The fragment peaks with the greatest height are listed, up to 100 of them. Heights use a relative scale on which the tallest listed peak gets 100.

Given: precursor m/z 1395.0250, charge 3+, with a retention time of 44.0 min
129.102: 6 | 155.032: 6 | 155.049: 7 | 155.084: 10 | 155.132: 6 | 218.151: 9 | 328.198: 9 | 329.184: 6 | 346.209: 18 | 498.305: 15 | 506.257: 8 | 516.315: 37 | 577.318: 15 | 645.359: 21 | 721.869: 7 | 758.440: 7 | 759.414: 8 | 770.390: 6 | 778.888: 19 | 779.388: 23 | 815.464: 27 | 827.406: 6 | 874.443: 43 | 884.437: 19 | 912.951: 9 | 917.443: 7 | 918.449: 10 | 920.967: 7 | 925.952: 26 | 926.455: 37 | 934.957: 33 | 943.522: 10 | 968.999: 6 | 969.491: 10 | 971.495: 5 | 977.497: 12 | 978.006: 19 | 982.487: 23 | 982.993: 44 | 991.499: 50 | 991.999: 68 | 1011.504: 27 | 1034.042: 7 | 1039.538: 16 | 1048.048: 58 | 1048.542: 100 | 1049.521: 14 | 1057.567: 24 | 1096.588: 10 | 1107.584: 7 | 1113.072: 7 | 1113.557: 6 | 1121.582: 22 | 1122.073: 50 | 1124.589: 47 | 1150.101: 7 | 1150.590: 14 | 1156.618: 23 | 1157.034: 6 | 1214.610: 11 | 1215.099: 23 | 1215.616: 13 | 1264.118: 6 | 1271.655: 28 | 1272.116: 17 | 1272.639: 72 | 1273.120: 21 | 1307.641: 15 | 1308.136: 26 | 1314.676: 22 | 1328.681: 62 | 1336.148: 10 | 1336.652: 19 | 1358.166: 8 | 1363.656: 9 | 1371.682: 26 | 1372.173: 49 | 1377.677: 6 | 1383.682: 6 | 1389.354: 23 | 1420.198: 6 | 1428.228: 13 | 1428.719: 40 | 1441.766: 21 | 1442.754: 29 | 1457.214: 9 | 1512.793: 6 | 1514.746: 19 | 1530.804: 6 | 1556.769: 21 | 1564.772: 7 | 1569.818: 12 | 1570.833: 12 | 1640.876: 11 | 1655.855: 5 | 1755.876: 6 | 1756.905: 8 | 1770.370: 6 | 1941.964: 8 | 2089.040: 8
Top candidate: ILRDNFDHIFGNNPNTLIFGEDAGAIGDVNQGLEGLQAK
Reliability: fairly high, 90%
Modified residues: none
Chemical formula: C184H284N52O60
Bond coverage: 30 of 38
Source protein: 3-methyl-2-oxobutanoate dehydrogenase (2-methylpropanoyl-transferring) (Celly_2779, F0RB19)
Location: 474-512
Peptide ends: one end was not made by the enzyme
Fragment ions: 129.102 -> y1-H2O | 218.151 -> y2 | 328.198 -> y3-H2O | 329.184 -> y3-NH3 | 346.209 -> y3 | 498.305 -> b4 | 506.257 -> b8 2+ | 516.315 -> y5 | 645.359 -> y6 | 721.869 -> b12 2+ | 758.440 -> y7 | 759.414 -> b6 | 778.888 -> b13 2+ | 779.388 -> b13 2+ isotope | 815.464 -> y8 | 827.406 -> b14 2+ | 874.443 -> b7 | 884.437 -> b15 2+ | 925.952 -> b16-H2O 2+ | 926.455 -> b16-NH3 2+ | 934.957 -> b16 2+ | 943.522 -> y9 | 971.495 -> y20 2+ | 982.487 -> b17-H2O 2+ | 982.993 -> b17-NH3 2+ | 991.499 -> b17 2+ | 991.999 -> b17 2+ isotope | 1011.504 -> b8 | 1048.048 -> b18 2+ | 1048.542 -> b18 2+ isotope | 1057.567 -> y10 | 1096.588 -> a9 | 1113.072 -> b19-NH3 2+ | 1121.582 -> b19 2+ | 1124.589 -> b9 | 1150.101 -> b20 2+ | 1214.610 -> b21 2+ | 1271.655 -> b10 | 1272.116 -> b22 2+ | 1307.641 -> b23 2+ | 1308.136 -> b23 2+ isotope | 1328.681 -> b11 | 1336.148 -> b24 2+ | 1336.652 -> b24 2+ isotope | 1371.682 -> b25 2+ | 1372.173 -> b25 2+ isotope | 1389.354 -> p-NH3 3+ | 1428.228 -> b26 2+ | 1428.719 -> b26 2+ isotope | 1441.766 -> y14 | 1512.793 -> y15 | 1556.769 -> b13 | 1569.818 -> y16 | 1570.833 -> y16 isotope | 1640.876 -> y17 | 1755.876 -> y18 | 1941.964 -> y20 | 2089.040 -> y21

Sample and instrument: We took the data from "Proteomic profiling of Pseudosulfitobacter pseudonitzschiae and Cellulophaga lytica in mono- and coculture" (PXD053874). Species listed for the study: Cellulophaga lytica and Pseudosulfitobacter pseudonitzschiae. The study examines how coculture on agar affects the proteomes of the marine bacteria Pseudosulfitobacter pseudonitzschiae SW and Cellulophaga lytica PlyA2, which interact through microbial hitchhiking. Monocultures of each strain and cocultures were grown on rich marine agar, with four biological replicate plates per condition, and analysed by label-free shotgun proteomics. Experimental condition: material: cells from agar colonies; medium: RMAR agar (1.2% agar). Proteins were subjected to digestion with trypsin. Acquisition: HCD on Orbitrap Exploris 480.